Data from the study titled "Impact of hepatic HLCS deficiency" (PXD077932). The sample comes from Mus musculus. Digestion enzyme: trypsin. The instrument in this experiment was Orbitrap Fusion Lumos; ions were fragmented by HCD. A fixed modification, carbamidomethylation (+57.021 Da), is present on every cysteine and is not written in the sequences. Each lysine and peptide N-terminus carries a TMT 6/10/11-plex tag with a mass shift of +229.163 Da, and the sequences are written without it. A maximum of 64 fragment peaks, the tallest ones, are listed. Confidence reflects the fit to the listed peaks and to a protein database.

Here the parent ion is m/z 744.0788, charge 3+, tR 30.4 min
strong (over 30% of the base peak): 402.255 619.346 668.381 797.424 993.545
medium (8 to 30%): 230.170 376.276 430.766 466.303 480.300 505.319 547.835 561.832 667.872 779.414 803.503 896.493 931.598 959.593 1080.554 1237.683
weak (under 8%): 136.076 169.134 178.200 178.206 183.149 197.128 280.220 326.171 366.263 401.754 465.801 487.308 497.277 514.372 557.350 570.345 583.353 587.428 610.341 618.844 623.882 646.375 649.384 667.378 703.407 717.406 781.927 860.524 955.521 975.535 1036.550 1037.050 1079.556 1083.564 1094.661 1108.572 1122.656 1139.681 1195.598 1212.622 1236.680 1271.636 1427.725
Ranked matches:
1. KTDGVYDPVEYEK - 99%
Mods: only the fixed ones | Formula: C93[13C]12H163N18[15N]3O31 | Monoisotopic mass: 2229.2137 Da | Share of listed intensity explained: 81% | Backbone bonds with an ion: 11 of 12 | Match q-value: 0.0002 | From protein: Alpha-aminoadipic semialdehyde synthase, mitochondrial (Aass, Q99K67) | Species: Mus musculus | Measured neutral mass: 2229.215 Da
Fragment matches: 376.276 y1, 505.319 y2, 668.381 y3, 797.424 y4, 896.493 y5, 993.545 y6, 497.277 y6^2, 1108.572 y7, 1271.636 y8, 1427.725 y10, 587.428 b1, 803.503 b3, 402.255 b3^2, 860.524 b4, 430.766 b4^2, 959.593 b5, 480.300 b5^2, 1122.656 b6, 561.832 b6^2, 1237.683 b7, 619.346 b7^2, 667.872 b8^2, 717.406 b9^2, 781.927 b10^2, 487.308 y2-18, 779.414 y4-18, 975.535 y6-18, 610.341 b7-18^2, 931.598 a5, 1094.661 a6, 169.134 int. PV-28, 197.128 int. PV, 326.171 int. PVE, 136.076 Imm-Y, 230.170 tag ion